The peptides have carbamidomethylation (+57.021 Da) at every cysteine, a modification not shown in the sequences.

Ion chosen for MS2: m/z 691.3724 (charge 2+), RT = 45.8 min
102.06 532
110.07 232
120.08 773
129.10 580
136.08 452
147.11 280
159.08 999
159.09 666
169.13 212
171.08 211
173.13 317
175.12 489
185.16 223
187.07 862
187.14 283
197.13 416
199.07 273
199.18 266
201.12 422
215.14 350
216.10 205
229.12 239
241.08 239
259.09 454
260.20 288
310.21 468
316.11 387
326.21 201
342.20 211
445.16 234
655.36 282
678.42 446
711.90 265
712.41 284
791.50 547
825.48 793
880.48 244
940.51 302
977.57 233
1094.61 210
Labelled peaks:
147.11 y1+
260.20 y2+
678.42 y6+
791.50 y7+
977.57 y8+
129.10 y1-H2O+
199.07 b2-H2O+
102.06 a1+
120.08 imm F
159.09 imm W
Rank 1: ESSTWLTAFVLK - 90%
Formula: C65H100N14O19
Precursor error: +1.0 ppm
Bonds covered: 5 of 11
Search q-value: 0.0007
Observed mass: 1380.730 Da
Order not fixed by the main ion series: E1-T4, T7-V10

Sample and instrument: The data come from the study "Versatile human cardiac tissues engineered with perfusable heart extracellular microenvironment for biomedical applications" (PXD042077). The biological source of the sample is Sus scrofa domesticus. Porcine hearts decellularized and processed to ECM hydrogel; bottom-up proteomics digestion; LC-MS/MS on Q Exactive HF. Recorded for this sample: material: decellularized heart extracellular matrix hydrogel. Cleaved with trypsin. Fragmentation: HCD; instrument: Q Exactive HF.